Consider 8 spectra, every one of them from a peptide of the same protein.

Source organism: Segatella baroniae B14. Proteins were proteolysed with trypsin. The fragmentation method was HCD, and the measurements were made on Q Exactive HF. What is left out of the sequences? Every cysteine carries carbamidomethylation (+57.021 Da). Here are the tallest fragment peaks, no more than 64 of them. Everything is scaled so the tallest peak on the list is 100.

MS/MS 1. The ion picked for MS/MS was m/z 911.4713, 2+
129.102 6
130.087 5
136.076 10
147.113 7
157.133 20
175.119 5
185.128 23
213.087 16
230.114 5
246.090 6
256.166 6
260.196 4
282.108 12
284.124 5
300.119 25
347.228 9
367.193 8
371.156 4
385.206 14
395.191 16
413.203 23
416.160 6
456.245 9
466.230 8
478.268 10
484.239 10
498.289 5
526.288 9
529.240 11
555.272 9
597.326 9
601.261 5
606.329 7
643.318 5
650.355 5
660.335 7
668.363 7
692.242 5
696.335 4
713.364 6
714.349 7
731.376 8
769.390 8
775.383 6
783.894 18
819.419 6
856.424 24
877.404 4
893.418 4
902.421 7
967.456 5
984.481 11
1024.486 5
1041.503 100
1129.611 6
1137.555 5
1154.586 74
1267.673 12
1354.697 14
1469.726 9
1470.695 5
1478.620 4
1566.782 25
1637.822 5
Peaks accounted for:
129.102 y1-H2O
130.087 y1-NH3
136.076 imm(Y)
147.113 y1
157.133 a2
185.128 b2
213.087 internal PD
256.166 b3
260.196 y2
282.108 internal PDS-H2O
284.124 internal APD
300.119 internal PDS
347.228 y3
371.156 internal APDS
413.203 internal PDSI
478.268 y4
526.288 internal PDSII
555.272 b6
606.329 y5
650.355 b7-H2O
668.363 b7
769.390 y6
775.383 y14-NH3^2
783.894 y14^2
819.419 y15^2
856.424 y7
967.456 y8-NH3
984.481 y8
1024.486 y9-NH3
1041.503 y9
1137.555 y10-NH3
1154.586 y10
1267.673 y11
1354.697 y12
1469.726 y13
1566.782 y14
1637.822 y15
Match: AIAPDSIIGQSYQMSLK
Chance of being right: 0.99

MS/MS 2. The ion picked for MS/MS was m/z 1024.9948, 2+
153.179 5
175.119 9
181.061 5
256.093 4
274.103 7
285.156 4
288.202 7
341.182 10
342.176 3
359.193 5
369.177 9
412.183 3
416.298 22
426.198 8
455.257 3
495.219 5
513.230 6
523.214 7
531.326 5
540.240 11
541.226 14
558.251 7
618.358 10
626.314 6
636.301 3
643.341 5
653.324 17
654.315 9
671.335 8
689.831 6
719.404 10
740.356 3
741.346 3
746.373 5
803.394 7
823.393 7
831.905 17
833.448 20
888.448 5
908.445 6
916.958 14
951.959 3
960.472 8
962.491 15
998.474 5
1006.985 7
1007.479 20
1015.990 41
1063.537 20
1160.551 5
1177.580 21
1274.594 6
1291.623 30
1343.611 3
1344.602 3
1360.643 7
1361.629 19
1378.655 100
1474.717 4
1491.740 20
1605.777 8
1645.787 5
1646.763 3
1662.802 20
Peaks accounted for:
175.119 y1
256.093 b3-H2O
274.103 b3
285.156 internal LGN
288.202 y2
342.176 internal GLGN
369.177 b4-H2O
416.298 y3
426.198 b5-H2O
531.326 y4
540.240 b6-H2O
541.226 b6-NH3
558.251 b6
618.358 y5
643.341 a7
653.324 b7-H2O
654.315 b7-NH3
671.335 b7
689.831 y12^2
719.404 y6
740.356 b8-H2O
741.346 b8-NH3
746.373 y13^2
803.394 y14^2
823.393 y15-NH3^2
831.905 y15^2
833.448 y7
888.448 y16^2
908.445 y17-NH3^2
916.958 y17^2
951.959 y18-NH3^2
960.472 y18^2
962.491 y8
1015.990 p-H2O^2
1063.537 y9
1160.551 y10-NH3
1177.580 y10
1274.594 y11-NH3
1291.623 y11
1360.643 y12-H2O
1361.629 y12-NH3
1378.655 y12
1474.717 y13-NH3
1491.740 y13
1605.777 y14
1645.787 y15-NH3
1662.802 y15
Match: ESGLGNISNNTENTSDKLR
Chance of being right: 0.99

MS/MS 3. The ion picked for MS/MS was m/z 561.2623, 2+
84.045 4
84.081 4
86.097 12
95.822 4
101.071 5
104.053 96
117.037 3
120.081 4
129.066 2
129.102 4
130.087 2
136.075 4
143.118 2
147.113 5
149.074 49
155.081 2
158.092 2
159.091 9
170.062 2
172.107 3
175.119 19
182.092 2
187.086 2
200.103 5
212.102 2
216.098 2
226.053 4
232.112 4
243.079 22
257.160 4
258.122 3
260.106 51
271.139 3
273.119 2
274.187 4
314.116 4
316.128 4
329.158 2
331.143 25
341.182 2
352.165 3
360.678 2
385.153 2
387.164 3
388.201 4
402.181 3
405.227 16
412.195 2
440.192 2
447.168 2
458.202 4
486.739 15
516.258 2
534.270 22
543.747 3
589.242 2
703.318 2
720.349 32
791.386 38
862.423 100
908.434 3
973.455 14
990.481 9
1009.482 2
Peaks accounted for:
84.045 imm(E-H2O)
101.071 imm(Q)
104.053 imm(M)
158.092 y1-NH3
159.091 imm(W)
172.107 internal QA-CO
175.119 y1
200.103 internal QA
232.112 a2
243.079 b2-NH3
257.160 y2-NH3
258.122 internal AW
260.106 b2
271.139 internal QAA
274.187 y2
314.116 b3-NH3
316.128 internal WE
329.158 internal AAW
331.143 b3
352.165 y5-NH3^2
360.678 y5^2
385.153 b4-NH3
387.164 internal AWE
388.201 y3-NH3
402.181 b4
405.227 y3
447.168 internal WEM
458.202 internal AAWE
486.739 y8-H2O^2
516.258 y4-H2O
534.270 y4
703.318 y5-NH3
720.349 y5
791.386 y6
862.423 y7
973.455 y8-NH3
990.481 y8
Match: MQAAWEMVR
Chance of being right: 0.99

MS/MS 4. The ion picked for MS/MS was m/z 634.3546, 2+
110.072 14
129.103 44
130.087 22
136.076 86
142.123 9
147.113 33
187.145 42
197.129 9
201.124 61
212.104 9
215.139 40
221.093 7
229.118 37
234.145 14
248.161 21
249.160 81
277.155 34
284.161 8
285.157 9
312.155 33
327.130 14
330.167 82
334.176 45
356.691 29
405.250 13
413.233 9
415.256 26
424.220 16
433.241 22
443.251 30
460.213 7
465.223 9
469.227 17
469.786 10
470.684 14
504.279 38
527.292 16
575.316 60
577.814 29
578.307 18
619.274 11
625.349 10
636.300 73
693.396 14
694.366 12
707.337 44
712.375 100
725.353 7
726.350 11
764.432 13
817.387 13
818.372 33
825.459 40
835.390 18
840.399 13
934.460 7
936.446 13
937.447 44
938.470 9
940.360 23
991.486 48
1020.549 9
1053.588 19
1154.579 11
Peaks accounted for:
110.072 imm(H)
129.103 y1-H2O
130.087 y1-NH3
147.113 y1
187.145 a2
197.129 b2-H2O
201.124 internal DL-CO
215.139 b2
229.118 internal DL
248.161 y2
312.155 b3-H2O
330.167 b3
356.691 y8^2
413.233 y9^2
415.256 a4
433.241 y5
443.251 b4
504.279 y6
527.292 y11^2
575.316 y7
577.814 y12^2
625.349 p-H2O^2
693.396 b6
694.366 y8-H2O
712.375 y8
764.432 b7
825.459 y9
1020.549 b11
Match: LTDLLHAAGGATK
Chance of being right: 0.99
Likely also present: LYGVQAPDNYK [z=2] - b2 277.155, b3 334.176, y3 424.220, y5 636.300, y6 707.337, y8 934.460, y9 991.486

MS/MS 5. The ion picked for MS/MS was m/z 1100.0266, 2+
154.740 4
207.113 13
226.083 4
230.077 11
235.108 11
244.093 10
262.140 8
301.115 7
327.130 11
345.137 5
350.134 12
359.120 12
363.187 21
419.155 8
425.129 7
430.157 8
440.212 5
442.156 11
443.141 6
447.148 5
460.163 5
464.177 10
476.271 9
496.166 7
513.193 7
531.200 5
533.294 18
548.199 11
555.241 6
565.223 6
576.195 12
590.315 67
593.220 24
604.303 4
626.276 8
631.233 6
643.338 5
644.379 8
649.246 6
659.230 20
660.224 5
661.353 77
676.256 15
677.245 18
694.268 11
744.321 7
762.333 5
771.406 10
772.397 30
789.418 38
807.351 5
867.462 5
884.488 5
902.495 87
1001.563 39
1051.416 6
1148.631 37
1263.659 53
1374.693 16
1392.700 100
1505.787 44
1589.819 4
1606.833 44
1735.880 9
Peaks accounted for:
207.113 a2
226.083 internal NE-H2O
230.077 internal DN
235.108 b2
244.093 internal NE
262.140 y2
301.115 internal ADN
350.134 b3
359.120 internal DNE
363.187 y3
430.157 internal ADNE
447.148 b4-NH3
464.177 b4
476.271 y4
533.294 y5
565.223 a5
576.195 b5-NH3
590.315 y6
593.220 b5
643.338 y7-H2O
661.353 y7
676.256 b6-H2O
677.245 b6-NH3
694.268 b6
771.406 y8-H2O
789.418 y8
807.351 b7
884.488 y9-H2O
902.495 y9
1001.563 y10
1051.416 b9
1148.631 y11
1263.659 y12
1374.693 y13-H2O
1392.700 y13
1505.787 y14
1589.819 y15-NH3
1606.833 y15
1735.880 y16
Match: YADNETIEDFVLQAGGLTDK
Chance of being right: 0.99

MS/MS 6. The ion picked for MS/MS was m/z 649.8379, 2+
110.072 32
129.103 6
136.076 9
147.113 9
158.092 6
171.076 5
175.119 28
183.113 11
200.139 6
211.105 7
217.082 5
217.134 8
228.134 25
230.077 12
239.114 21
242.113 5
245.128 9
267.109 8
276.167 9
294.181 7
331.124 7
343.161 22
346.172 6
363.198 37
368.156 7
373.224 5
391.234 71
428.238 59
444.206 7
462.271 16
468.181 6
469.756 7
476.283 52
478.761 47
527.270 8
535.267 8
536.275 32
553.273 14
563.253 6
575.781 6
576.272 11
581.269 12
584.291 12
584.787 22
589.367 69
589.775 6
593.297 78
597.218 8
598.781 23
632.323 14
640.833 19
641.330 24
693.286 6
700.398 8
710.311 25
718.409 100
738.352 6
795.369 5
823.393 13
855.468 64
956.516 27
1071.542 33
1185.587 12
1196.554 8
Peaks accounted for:
110.072 imm(H)
158.092 y1-NH3
175.119 y1
200.139 a2
211.105 b2-NH3
217.082 internal DT
228.134 b2
230.077 internal ND
239.114 internal TH
267.109 internal HE
276.167 y2
331.124 internal NDT
343.161 b3
346.172 y3-NH3
363.198 y3
368.156 internal THE
428.238 y7^2
444.206 b4
468.181 internal NDTH
469.756 y8-H2O^2
476.283 y4
478.761 y8^2
527.270 y9-H2O^2
536.275 y9^2
553.273 a5
563.253 b5-H2O
581.269 b5
584.291 y10-H2O^2
584.787 y10-NH3^2
589.367 y5
593.297 y10^2
640.833 p-H2O^2
641.330 p-NH3^2
693.286 b6-NH3
700.398 y6-H2O
710.311 b6
718.409 y6
823.393 b7
855.468 y7
956.516 y8
1071.542 y9
1185.587 y10
Match: INDTHEILSTR
Chance of being right: 0.99

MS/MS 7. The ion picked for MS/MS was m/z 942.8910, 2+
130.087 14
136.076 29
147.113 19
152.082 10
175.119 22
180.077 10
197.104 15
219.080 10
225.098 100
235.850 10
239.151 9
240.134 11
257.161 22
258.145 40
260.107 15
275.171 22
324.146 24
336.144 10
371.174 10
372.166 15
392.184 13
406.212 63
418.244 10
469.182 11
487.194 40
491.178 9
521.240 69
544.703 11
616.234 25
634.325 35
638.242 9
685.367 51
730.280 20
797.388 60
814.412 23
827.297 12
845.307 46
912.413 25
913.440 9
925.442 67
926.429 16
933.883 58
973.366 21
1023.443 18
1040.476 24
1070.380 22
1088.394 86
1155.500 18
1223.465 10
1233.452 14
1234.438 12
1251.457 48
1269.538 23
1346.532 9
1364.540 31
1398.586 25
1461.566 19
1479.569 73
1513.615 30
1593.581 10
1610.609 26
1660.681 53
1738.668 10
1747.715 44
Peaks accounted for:
130.087 y1-NH3
136.076 imm(Y)
147.113 y1
197.104 a2
225.098 b2
257.161 y2-H2O
258.145 y2-NH3
260.107 internal MQ
275.171 y2
372.166 b3
392.184 internal DYL
406.212 y3
469.182 b4-H2O
487.194 b4
521.240 y4
544.703 b9^2
616.234 b5
634.325 y5
730.280 b6
797.388 y6
827.297 b7-H2O
845.307 b7
912.413 y7
933.883 p-H2O^2
973.366 b8
1023.443 y8-NH3
1040.476 y8
1070.380 b9-H2O
1088.394 b9
1155.500 y9
1223.465 a10
1233.452 b10-H2O
1234.438 b10-NH3
1251.457 b10
1269.538 y10
1346.532 b11-H2O
1364.540 b11
1398.586 y11
1461.566 b12-H2O
1479.569 b12
1513.615 y12
1593.581 b13-NH3
1610.609 b13
1660.681 y13
1738.668 b14
1747.715 y14
Match: HSFDENDQDYLDMQK
Chance of being right: 0.99

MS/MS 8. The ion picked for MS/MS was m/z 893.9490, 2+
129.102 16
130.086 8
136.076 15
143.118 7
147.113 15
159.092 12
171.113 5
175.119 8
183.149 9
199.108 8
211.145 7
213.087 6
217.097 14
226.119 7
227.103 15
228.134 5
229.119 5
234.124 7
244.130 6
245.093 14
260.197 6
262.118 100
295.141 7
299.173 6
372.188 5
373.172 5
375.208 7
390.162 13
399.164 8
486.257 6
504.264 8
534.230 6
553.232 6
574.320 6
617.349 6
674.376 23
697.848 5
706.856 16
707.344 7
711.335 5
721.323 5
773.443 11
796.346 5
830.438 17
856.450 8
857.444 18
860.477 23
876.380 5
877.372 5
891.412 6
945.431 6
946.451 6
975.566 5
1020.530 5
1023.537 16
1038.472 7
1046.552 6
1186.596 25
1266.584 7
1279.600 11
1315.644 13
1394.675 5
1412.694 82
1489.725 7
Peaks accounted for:
129.102 y1-H2O
130.086 y1-NH3
136.076 imm(Y)
143.118 internal GI-CO
147.113 y1
171.113 internal GI
183.149 internal IP-CO
199.108 internal PE-CO
211.145 internal IP
227.103 internal PE
228.134 internal NI
229.119 internal LD
234.124 a2
244.130 y2-H2O
245.093 b2-NH3
262.118 b2
375.208 b3
486.257 y4-H2O
504.264 y4
553.232 internal PEYY
617.349 y5
674.376 y6
697.848 y12-H2O^2
706.856 y12^2
773.443 y7
860.477 y8
1023.537 y9
1186.596 y10
1266.584 b11-NH3
1315.644 y11
1394.675 b12-H2O
1412.694 b12
Match: FNIPEYYSVGIELDK
Chance of being right: 0.99

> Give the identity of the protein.
Putative polysaccharide biosynthesis protein (PBR_1868, D8DUW5).

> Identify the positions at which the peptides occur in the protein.
ESGLGNISNNTENTSDKLR (74-92), INDTHEILSTR (117-127), HSFDENDQDYLDMQK (129-143), YADNETIEDFVLQAGGLTDK (543-562), AIAPDSIIGQSYQMSLK (579-595), LTDLLHAAGGATK (649-661), MQAAWEMVR (682-690), FNIPEYYSVGIELDK (725-739).

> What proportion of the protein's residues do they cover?
Coverage = 119/867 residues = 14%.